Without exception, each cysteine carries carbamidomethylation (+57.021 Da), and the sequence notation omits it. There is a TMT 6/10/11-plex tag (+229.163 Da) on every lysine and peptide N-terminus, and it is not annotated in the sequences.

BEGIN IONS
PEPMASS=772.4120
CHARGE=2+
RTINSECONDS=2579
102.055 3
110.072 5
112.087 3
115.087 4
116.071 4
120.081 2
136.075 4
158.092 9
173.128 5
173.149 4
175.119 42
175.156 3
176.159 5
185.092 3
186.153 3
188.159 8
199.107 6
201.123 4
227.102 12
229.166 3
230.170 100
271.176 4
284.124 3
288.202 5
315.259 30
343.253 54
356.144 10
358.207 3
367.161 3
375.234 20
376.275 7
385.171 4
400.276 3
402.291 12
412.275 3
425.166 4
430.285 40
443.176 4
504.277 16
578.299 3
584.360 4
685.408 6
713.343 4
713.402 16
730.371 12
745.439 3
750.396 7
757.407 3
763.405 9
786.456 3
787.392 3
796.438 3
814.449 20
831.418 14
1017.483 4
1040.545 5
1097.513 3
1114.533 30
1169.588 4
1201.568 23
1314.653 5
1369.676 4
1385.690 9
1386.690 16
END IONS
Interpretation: LSPGETPEESLR
P(correct): 99%
Precursor mass error: +0.1 ppm; Matched intensity: 83%; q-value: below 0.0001; Taxon: Mus musculus; Observed mass: 1542.809 Da; Order not fixed by the main ion series: P7-E8
Ions assigned: 102.055 imm. E; 112.087 imm. R-17; 158.092 y1-17; 173.128 int SL-28; 175.119 y1; 185.092 int SP; 199.107 int TP; 201.123 int SL; 227.102 int PE; 230.170 tag ion; 271.176 y2-17; 284.124 int PGE; 288.202 y2; 315.259 a1; 343.253 b1; 356.144 int PEE; 358.207 y3-17; 375.234 y3; 385.171 int PGET; 402.291 a2; 412.275 b2-18; 430.285 b2; 443.176 int PEES; 504.277 y4; 584.360 b4; 685.408 a5; 713.343 y6-17; 713.402 b5; 730.371 y6; 763.405 prec-18(2+); 786.456 a6; 796.438 b6-18; 814.449 b6; 831.418 y7; 1017.483 y9; 1040.545 b8; 1097.513 y10-17; 1114.533 y10; 1169.588 b9; 1201.568 y11

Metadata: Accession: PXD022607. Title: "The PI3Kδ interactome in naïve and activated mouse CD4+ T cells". The sample was taken from Mus musculus. Digestion protease: trypsin. Measured on Q Exactive Plus (HCD).